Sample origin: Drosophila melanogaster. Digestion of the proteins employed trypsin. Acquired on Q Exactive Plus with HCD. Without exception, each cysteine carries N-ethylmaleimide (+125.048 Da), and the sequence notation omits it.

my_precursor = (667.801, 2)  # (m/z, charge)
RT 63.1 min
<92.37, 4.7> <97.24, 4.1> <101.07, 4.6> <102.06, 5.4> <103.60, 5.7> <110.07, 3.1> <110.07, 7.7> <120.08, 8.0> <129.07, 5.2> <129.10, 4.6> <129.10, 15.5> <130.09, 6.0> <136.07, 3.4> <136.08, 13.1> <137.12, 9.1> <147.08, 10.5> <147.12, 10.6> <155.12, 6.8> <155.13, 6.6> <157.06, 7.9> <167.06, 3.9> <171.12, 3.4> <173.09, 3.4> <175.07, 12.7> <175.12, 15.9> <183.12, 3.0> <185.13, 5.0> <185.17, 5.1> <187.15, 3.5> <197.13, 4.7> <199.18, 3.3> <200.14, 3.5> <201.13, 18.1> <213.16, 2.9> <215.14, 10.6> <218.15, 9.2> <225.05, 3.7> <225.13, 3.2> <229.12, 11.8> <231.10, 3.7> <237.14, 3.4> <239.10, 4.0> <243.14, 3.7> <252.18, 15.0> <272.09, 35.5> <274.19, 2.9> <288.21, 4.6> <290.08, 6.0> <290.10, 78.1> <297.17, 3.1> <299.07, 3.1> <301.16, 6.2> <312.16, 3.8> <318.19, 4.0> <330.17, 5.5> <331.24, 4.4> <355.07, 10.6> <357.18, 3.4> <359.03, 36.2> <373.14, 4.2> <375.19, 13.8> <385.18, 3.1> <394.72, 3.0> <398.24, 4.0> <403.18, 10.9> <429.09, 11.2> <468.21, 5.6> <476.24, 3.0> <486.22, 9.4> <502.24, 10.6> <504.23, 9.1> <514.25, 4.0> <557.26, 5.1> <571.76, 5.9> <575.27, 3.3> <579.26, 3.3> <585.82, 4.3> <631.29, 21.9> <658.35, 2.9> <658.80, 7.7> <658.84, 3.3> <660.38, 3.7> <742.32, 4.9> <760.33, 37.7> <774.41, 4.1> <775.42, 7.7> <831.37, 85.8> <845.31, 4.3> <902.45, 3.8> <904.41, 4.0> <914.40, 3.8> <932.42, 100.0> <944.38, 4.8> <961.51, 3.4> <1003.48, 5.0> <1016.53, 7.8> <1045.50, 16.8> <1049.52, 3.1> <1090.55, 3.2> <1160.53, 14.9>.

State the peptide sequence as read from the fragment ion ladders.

A neutral mass of 1333.587 Da follows from the precursor at m/z 667.801 with charge 2+.

y ladder, read from the C-terminal end, beginning with water plus a proton (19.018):
y1 175.12: +156.10 = R
y2 274.19: +99.07 = V
y3 502.24: +228.05 = C(+125.05)
y4 631.29: +129.05 = E
y5 760.33: +129.04 = E
y6 831.37: +71.04 = A
y7 932.42: +101.05 = T
y8 1045.50: +113.08 = L/I
y9 1160.53: +115.03 = D
Last y ion to whole peptide (MH+): 174.06 = perhaps S + S

Stepping through the b ions from the N-terminus, beginning from a proton (1.007):
b2 175.07: +174.06 = perhaps S + S
b3 290.10: +115.03 = D
b4 403.18: +113.08 = L/I
b5 504.23: +101.05 = T
b6 575.27: +71.04 = A

Partial sequence: <174.06>DLTAEECVR. I and L are not distinguished.

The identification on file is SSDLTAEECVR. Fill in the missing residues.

174.06 = SS (calculated 174.064)
Its calculated mass is 1333.582 Da, and the precursor gives 1333.587.

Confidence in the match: 99%
Peaks accounted for: 932.42: y7 | 831.37: y6 | 290.10: b3 | 760.33: y5 | 272.09: b3-H2O | 631.29: y4 | 1045.50: y8 | 175.12: y1 | 1160.53: y9 | 375.19: a4 | 175.07: b2 | 403.18: b4 | 502.24: y3 | 147.08: a2 | 486.22: b5-H2O | 504.23: b5 | 157.06: b2-H2O | 658.80: parent-H2O++ | 571.76: y9-H2O++ | 330.17: internal DLT | 557.26: b6-H2O | 742.32: y5-H2O | 514.25: y8-H2O++ | 312.16: internal DLT-H2O | 914.40: y7-H2O | 575.27: b6 | 385.18: b4-H2O | 476.24: a5 | 274.19: y2